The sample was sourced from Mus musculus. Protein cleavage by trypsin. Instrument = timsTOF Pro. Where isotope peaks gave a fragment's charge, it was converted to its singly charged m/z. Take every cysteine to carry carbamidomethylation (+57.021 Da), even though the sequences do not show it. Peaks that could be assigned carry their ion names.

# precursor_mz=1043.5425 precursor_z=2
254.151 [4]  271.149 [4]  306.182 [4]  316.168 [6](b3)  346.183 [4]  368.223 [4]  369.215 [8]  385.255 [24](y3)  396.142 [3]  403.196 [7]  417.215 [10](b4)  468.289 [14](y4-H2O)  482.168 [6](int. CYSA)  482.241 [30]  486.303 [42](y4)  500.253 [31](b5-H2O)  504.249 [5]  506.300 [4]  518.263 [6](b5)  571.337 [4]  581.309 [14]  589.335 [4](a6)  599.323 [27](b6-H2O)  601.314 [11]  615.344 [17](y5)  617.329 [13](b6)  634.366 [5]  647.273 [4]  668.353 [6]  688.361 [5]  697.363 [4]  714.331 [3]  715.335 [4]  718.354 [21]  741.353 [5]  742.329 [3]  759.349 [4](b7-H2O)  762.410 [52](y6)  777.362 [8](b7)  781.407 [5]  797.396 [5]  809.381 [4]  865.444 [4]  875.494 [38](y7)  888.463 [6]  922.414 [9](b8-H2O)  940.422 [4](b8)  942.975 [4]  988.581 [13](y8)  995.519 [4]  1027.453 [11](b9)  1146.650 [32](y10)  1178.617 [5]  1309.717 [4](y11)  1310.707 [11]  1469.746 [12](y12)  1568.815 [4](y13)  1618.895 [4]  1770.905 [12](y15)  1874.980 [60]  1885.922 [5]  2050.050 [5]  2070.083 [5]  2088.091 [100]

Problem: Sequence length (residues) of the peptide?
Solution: It contains 18 residues.

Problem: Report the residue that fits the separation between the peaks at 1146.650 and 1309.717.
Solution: The match is tyrosine (Y): gap 163.067, residue mass 163.063.

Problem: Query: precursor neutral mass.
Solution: It is 2085.070 Da, since (m/z − 1.00728) × 2 gives that value.

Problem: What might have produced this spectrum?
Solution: ALMTTVCYSAIIFETPLR (0.99)

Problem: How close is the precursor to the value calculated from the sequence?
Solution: The deviation from the calculated m/z of 1043.5392 is +3.2 ppm.

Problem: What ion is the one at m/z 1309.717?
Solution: mz=1309.717; ion=y11; description=the last 11 residues (YSAIIFETPLR), charge 1+

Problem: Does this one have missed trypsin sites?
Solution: Zero missed sites.

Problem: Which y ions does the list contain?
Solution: y3, y4, y5, y6, y7, y8, y10, y11, y12, y13 and y15.